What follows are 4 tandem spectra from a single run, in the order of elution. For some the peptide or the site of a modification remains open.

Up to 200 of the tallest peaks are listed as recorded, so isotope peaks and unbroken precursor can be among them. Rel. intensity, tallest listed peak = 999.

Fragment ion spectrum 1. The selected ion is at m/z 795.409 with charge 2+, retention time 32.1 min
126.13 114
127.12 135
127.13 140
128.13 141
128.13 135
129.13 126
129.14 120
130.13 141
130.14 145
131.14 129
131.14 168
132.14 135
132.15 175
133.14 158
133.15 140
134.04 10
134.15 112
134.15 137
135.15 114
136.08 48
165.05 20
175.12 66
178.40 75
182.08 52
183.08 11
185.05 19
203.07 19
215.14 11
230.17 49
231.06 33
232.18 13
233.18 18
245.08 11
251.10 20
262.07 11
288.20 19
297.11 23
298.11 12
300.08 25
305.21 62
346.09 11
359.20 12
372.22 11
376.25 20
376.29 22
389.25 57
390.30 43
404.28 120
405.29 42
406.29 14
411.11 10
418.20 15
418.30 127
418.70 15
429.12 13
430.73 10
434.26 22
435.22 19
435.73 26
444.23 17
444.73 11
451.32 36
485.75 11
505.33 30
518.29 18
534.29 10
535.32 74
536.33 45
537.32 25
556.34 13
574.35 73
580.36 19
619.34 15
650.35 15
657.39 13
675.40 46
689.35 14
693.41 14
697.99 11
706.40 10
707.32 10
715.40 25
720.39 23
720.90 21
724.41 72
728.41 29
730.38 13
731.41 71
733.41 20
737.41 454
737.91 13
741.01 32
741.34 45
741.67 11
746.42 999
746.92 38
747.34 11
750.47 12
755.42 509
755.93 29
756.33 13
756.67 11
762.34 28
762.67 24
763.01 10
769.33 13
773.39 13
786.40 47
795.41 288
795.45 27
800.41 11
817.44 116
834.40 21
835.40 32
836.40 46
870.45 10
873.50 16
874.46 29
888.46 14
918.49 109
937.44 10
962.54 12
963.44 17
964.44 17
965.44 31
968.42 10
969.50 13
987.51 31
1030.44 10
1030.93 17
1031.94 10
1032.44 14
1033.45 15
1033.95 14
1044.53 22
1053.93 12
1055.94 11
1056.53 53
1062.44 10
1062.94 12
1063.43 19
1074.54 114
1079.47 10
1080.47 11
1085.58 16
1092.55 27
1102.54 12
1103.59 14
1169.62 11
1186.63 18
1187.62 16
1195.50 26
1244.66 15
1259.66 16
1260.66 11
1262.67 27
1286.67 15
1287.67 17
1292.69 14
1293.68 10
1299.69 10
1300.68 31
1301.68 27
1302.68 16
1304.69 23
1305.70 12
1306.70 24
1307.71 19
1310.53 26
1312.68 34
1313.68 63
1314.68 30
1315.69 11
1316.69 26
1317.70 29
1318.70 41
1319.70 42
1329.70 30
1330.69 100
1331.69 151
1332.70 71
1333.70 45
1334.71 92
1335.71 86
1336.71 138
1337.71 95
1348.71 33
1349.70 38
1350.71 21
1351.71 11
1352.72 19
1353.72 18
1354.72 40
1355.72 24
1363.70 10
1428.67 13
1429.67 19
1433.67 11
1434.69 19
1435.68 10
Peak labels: 175.12 y1 | 288.20 y2 | 389.25 y3 | 518.29 y4 | 619.34 y5 | 720.39 y6 | 817.44 y7 | 918.49 y8 | 418.30 b1 | 505.33 b2 | 372.22 y3-NH3 | 800.41 y7-NH3 | 987.51 y9-H3PO4 | 1074.54 y10-H3PO4 | 574.35 b3-H3PO4 | 675.40 b4-H3PO4 | 873.50 b6-H3PO4 | 1103.59 b8-H3PO4 | 390.30 a1 | 746.42 p-H3PO4++ | 786.40 p-H2O++ | 795.41 p++ | 305.21 whole tag | 126.13 reporter | 127.12 reporter | 127.13 reporter | 128.13 reporter | 128.13 reporter | 129.13 reporter | 129.14 reporter | 130.13 reporter | 130.14 reporter | 131.14 reporter | 131.14 reporter | 132.14 reporter | 132.15 reporter | 133.14 reporter | 133.15 reporter | 134.15 reporter | 134.15 reporter | 135.15 reporter | 746.92 p-H3PO4++ isotope
Best candidate: (tmtpro)-ISS(ph)TPTTETIR [98%]
Intensity explained: 49% | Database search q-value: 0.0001 | Measured neutral mass: 1588.803 Da

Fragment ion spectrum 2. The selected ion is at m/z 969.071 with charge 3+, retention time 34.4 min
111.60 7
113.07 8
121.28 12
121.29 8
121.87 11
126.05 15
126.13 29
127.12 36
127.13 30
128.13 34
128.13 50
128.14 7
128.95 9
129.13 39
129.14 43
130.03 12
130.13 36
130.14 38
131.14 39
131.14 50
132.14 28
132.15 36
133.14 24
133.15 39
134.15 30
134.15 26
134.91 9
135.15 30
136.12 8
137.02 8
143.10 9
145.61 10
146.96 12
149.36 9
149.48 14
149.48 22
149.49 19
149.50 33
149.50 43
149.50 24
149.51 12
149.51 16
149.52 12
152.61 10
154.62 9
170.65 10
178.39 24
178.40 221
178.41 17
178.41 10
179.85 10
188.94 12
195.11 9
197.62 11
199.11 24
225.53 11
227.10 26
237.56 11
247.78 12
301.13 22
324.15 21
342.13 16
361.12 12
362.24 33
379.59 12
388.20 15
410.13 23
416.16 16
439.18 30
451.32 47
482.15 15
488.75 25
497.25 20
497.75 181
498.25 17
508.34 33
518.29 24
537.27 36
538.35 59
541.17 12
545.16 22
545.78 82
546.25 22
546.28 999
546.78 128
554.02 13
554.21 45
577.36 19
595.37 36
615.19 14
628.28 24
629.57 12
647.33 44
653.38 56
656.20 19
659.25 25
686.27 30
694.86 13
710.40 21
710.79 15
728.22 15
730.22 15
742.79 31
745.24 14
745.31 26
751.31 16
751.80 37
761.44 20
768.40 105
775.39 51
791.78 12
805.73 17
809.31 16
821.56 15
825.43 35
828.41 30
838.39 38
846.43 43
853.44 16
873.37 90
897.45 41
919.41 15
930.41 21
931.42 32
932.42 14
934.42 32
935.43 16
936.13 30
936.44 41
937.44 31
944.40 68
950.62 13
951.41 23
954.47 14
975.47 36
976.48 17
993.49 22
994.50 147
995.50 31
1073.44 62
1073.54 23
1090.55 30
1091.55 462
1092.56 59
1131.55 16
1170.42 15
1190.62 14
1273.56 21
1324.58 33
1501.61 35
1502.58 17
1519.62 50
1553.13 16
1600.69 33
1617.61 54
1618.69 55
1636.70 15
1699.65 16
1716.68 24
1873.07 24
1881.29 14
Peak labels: 451.32 y1 | 538.35 y2 | 653.38 y3 | 768.40 y4 | 897.45 y5 | 994.50 y6 | 497.75 y6++ | 1091.55 y7 | 546.28 y7++ | 1190.62 y8 | 362.24 b1 | 745.31 b4 | 873.37 b5 | 944.40 b6 | 1073.44 b7 | 488.75 y6-H2O++ | 1073.54 y7-H2O | 537.27 y7-H2O++ | 518.29 b3-H3PO4 | 647.33 b4-H3PO4 | 775.39 b5-H3PO4 | 846.43 b6-H3PO4 | 975.47 b7-H3PO4 | 1502.58 b11-H3PO4 | 1617.61 b12-H3PO4 | 1716.68 b13-H3PO4 | 195.11 internal-PP | 199.11 internal-PE-CO | 227.10 internal-PE | 324.15 internal-PPE | 342.13 internal-PED | 361.12 internal-DNM | 439.18 internal-PPED | 554.21 internal-PPEDD | 126.13 reporter | 127.12 reporter | 127.13 reporter | 128.13 reporter | 128.13 reporter | 128.14 reporter | 129.13 reporter | 129.14 reporter | 130.13 reporter | 130.14 reporter | 131.14 reporter | 131.14 reporter | 132.14 reporter | 132.15 reporter | 133.14 reporter | 133.15 reporter | 134.15 reporter | 134.15 reporter | 135.15 reporter | 498.25 y6++ isotope | 546.78 y7++ isotope | 995.50 y6 isotope | 1092.56 y7 isotope
Best candidate: (tmtpro)-GS(ph)SEQAES(ph)DNMDVPPEDDSK(tmtpro) [50%]; or (tmtpro)-GSS(ph)EQAES(ph)DNMDVPPEDDSK(tmtpro) [45%]
The fragments leave the site open.
Measured neutral mass: 2904.191 Da

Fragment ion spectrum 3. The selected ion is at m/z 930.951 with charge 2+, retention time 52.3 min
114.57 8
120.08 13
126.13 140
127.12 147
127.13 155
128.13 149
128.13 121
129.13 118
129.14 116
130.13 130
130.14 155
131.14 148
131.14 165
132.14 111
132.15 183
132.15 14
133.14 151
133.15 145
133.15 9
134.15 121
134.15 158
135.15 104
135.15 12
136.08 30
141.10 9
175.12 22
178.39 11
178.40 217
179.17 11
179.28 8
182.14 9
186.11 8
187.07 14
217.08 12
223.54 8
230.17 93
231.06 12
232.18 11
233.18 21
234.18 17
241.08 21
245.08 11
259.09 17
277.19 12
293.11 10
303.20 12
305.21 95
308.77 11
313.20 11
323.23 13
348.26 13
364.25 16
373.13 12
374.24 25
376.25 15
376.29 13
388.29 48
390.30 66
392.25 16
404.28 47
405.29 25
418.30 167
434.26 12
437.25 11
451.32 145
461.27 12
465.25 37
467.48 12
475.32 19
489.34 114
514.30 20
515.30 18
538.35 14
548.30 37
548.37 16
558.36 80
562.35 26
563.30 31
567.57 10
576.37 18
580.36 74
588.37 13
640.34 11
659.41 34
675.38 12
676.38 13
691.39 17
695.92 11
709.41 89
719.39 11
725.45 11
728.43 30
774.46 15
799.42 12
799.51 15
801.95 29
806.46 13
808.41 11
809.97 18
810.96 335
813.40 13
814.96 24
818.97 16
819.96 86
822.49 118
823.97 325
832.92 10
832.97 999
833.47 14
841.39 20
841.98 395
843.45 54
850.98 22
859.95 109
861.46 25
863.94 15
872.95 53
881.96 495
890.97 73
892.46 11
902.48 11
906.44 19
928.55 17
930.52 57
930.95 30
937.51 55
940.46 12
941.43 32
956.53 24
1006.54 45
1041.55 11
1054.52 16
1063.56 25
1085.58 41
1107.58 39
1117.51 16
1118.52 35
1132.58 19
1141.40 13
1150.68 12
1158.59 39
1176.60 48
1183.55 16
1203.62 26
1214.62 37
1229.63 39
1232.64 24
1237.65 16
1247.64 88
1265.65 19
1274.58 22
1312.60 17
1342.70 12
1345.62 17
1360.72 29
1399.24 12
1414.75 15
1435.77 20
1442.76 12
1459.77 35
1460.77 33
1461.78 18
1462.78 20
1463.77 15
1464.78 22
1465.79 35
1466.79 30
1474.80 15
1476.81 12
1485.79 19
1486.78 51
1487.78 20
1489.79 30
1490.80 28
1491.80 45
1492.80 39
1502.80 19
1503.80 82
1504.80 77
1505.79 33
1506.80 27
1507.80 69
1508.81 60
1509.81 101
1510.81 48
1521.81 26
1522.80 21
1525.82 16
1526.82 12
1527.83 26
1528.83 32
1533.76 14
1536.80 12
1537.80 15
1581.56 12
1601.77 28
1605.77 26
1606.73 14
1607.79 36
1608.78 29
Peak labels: 451.32 y1 | 580.36 y2 | 709.41 y3 | 822.49 y4 | 937.51 y5 | 418.30 b1 | 489.34 b2 | 562.35 y2-H2O | 691.39 y3-H2O | 1006.54 y6-H3PO4 | 1107.58 y7-H3PO4 | 1274.58 y8-H3PO4 | 1345.62 y9-H3PO4 | 558.36 b3-H3PO4 | 659.41 b4-H3PO4 | 941.43 b6-H3PO4 | 1054.52 b7-H3PO4 | 1183.55 b8-H3PO4 | 1312.60 b9-H3PO4 | 390.30 a1 | 881.96 p-H3PO4++ | 930.95 p++ | 305.21 whole tag | 126.13 reporter | 127.12 reporter | 127.13 reporter | 128.13 reporter | 128.13 reporter | 129.13 reporter | 129.14 reporter | 130.13 reporter | 130.14 reporter | 131.14 reporter | 131.14 reporter | 132.14 reporter | 132.15 reporter | 132.15 reporter | 133.14 reporter | 133.15 reporter | 133.15 reporter | 134.15 reporter | 134.15 reporter | 135.15 reporter | 135.15 reporter
Best candidate: (tmtpro)-LAS(ph)TS(ph)DIEEK(tmtpro) [80%]; or (tmtpro)-LAST(ph)S(ph)DIEEK(tmtpro) [20%]
The fragments leave the site open.
Measured neutral mass: 1859.887 Da

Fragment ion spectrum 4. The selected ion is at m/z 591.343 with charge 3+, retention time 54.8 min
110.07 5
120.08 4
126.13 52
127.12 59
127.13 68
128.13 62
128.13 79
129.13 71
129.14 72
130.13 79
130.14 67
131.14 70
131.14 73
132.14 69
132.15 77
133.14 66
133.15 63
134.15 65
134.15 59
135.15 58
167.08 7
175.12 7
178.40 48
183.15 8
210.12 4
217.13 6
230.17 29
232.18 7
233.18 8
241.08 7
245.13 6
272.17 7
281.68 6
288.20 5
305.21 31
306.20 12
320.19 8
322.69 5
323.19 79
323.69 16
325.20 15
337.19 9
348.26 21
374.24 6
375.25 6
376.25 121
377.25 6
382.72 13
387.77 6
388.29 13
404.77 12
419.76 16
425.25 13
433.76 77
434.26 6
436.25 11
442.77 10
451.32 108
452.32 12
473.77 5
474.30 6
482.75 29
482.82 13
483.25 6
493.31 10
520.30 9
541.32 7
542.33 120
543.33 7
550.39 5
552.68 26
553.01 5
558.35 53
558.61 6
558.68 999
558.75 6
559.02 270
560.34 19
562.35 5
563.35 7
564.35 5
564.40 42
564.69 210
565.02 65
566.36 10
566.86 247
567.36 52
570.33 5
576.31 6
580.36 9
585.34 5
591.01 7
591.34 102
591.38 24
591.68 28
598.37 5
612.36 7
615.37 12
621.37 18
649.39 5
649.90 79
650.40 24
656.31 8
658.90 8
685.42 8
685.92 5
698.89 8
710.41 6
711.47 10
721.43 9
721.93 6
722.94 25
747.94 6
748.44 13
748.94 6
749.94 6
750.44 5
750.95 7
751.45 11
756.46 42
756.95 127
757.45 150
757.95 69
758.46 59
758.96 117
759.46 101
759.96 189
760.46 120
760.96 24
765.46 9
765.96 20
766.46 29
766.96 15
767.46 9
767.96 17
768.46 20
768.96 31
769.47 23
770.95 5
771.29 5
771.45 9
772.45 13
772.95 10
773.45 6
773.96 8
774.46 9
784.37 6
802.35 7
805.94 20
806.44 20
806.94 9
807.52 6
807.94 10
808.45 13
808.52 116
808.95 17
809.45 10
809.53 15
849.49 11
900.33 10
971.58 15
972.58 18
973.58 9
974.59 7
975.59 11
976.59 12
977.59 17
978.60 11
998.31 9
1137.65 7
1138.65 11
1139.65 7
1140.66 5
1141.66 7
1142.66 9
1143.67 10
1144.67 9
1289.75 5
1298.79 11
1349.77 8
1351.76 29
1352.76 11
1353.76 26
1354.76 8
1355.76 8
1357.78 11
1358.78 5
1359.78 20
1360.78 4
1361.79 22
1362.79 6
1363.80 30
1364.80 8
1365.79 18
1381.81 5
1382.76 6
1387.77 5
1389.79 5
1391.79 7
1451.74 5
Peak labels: 451.32 y1 | 564.40 y2 | 711.47 y3 | 808.52 y4 | 404.77 y4++ | 482.82 y5++ | 566.86 y7++ | 698.89 y9++ | 376.25 b1 | 482.75 b6++ | 474.30 y5-NH3++ | 558.35 y7-NH3++ | 1298.79 y9-H3PO4 | 649.90 y9-H3PO4++ | 542.33 b3-H3PO4 | 710.41 b5-H3PO4 | 433.76 b6-H3PO4++ | 612.36 b9-H3PO4++ | 348.26 a1 | 558.68 p-H3PO4+++ | 585.34 p-H2O+++ | 591.34 p+++ | 217.13 internal-PF-CO | 245.13 internal-PF | 325.20 internal-PAR | 120.08 imm(F) | 305.21 whole tag | 126.13 reporter | 127.12 reporter | 127.13 reporter | 128.13 reporter | 128.13 reporter | 129.13 reporter | 129.14 reporter | 130.13 reporter | 130.14 reporter | 131.14 reporter | 131.14 reporter | 132.14 reporter | 132.15 reporter | 133.14 reporter | 133.15 reporter | 134.15 reporter | 134.15 reporter | 135.15 reporter | 377.25 b1 isotope | 434.26 b6-H3PO4++ isotope | 452.32 y1 isotope | 483.25 b6++ isotope | 543.33 b3-H3PO4 isotope | 559.02 p-H3PO4+++ isotope | 567.36 y7++ isotope | 591.68 p+++ isotope | 650.40 y9-H3PO4++ isotope | 809.53 y4 isotope
Best candidate: (tmtpro)-APS(ph)PARPFLK(tmtpro) [99%]
Intensity explained: 58% | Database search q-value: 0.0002 | Measured neutral mass: 1771.007 Da

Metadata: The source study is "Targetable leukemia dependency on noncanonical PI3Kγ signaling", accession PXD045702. The material is from Homo sapiens. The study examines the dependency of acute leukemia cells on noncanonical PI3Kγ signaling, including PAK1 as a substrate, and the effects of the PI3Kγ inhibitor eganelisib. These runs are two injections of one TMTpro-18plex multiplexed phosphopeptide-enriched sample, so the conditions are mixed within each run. Recorded for this sample: extract: phosphopeptide enrichment (Fe-NTA). Protein cleavage by trypsin. Instrument used: Orbitrap Fusion Lumos. Fragmentation used: HCD.